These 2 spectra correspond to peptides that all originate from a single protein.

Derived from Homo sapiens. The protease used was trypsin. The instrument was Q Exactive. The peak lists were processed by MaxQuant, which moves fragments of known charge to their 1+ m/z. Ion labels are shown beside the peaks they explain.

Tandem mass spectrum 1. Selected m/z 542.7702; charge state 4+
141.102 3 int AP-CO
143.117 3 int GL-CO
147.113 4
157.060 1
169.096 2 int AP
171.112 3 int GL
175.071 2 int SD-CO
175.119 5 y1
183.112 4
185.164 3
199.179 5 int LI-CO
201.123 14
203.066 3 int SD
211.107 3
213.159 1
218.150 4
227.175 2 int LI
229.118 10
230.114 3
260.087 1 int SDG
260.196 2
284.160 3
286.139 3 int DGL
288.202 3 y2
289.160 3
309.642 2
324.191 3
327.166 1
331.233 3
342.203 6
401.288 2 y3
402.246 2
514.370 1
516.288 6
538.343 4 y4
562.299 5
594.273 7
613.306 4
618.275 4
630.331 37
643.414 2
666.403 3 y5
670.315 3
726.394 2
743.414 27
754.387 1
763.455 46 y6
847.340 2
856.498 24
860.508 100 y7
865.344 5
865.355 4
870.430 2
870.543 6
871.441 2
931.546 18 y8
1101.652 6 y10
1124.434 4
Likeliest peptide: HHERCSDSDGLAPPQHLIR
Probability: 0.90

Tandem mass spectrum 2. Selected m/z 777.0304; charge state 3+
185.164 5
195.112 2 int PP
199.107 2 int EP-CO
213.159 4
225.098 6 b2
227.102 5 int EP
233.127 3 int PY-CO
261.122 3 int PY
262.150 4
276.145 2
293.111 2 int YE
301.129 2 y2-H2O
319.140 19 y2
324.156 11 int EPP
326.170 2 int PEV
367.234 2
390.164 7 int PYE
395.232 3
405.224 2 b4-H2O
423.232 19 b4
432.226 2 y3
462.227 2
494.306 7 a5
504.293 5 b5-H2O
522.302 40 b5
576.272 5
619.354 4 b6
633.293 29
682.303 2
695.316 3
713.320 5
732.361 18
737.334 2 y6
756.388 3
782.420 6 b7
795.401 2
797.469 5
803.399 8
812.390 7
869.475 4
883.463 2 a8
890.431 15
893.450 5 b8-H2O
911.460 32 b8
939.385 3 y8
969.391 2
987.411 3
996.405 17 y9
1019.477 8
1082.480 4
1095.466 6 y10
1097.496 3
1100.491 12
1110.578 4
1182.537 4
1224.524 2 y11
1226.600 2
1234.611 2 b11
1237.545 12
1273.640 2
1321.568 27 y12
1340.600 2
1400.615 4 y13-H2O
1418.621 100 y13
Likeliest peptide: HSVVVPYEPPEVGSDCTTIHY
Probability: 0.99

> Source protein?
Cellular tumor antigen p53 (TP53, P04637).

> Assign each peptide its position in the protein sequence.
HHERCSDSDGLAPPQHLIR (178-196), HSVVVPYEPPEVGSDCTTIHY (214-234).

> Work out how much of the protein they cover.
Coverage = 40/393 residues = 10%.